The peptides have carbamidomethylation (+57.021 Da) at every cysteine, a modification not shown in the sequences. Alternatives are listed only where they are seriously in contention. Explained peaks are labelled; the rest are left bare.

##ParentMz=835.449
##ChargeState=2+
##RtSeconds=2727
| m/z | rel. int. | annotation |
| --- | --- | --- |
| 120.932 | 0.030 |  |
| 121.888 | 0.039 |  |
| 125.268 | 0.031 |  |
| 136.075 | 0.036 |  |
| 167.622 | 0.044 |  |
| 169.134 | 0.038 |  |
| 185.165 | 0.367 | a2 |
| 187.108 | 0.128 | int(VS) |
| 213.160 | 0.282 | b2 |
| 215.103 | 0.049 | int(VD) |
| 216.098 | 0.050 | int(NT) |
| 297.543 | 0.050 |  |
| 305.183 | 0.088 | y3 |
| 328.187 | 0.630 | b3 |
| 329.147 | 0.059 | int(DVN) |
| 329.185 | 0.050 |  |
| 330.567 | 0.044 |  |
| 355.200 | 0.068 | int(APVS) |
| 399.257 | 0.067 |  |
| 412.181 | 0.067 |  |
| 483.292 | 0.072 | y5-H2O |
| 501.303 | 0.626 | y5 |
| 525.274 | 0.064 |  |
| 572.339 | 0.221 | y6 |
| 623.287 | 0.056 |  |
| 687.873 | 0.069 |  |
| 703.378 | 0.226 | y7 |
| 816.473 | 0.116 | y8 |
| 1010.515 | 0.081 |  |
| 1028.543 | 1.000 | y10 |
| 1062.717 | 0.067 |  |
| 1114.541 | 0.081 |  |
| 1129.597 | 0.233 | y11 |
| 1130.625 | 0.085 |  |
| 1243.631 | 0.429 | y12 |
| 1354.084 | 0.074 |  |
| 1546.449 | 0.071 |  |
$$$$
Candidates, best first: {"LVDVNTPDLMAPVSAK": 0.99}
Molecular formula: C73H124N18O24S; Calculated mass: 1668.8757 Da; Intensity explained: 80%; From protein: Thioredoxin-interacting protein (TXNIP, Q9H3M7); Residues the ladder does not order: L1-V2, P7-D8, P12-V13, S14-K16

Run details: Species sampled: Homo sapiens. Peptides were fragmented with HCD.